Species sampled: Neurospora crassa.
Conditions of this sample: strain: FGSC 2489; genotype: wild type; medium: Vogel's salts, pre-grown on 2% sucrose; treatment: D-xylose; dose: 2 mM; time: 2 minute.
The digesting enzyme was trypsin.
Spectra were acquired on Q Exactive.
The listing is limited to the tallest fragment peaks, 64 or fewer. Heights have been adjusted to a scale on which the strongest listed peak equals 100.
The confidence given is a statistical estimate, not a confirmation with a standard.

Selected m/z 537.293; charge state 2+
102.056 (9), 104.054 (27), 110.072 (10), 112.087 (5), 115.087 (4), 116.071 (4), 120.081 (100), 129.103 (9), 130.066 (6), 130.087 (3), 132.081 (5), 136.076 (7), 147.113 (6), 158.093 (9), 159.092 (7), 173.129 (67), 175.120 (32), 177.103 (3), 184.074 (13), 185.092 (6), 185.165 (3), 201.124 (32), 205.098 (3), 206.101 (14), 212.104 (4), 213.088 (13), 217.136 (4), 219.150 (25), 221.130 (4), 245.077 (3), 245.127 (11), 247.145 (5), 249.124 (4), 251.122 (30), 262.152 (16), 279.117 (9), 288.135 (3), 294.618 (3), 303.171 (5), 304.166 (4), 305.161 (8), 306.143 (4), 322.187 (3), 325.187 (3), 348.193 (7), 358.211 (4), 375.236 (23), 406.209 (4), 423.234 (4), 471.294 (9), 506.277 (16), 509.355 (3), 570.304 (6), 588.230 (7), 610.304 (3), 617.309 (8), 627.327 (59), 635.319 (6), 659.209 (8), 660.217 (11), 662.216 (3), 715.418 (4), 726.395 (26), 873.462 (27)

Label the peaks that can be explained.
175.120 -> y1 +R; 322.187 -> y2 +F; 423.234 -> y3 +T; 570.304 -> y4 +F; 627.327 -> y5 +G; 726.395 -> y6 +V; 873.462 -> y7 +F; 201.124 -> b2 +SL; 348.193 -> b3 +F; 158.093 -> y1-NH3; 305.161 -> y2-NH3; 406.209 -> y3-NH3; 610.304 -> y5-NH3; 173.129 -> a2; 177.103 -> internal GF-CO; 205.098 -> internal GF; 219.150 -> internal FV-CO; 221.130 -> internal FT-CO; 247.145 -> internal FV; 249.124 -> internal FT; 288.135 -> internal GFT-H2O; 304.166 -> internal FVG; 306.143 -> internal GFT; 112.087 -> imm(R-NH3); 120.081 -> imm(F)

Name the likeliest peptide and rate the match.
{"SLFVGFTFR": "99%"}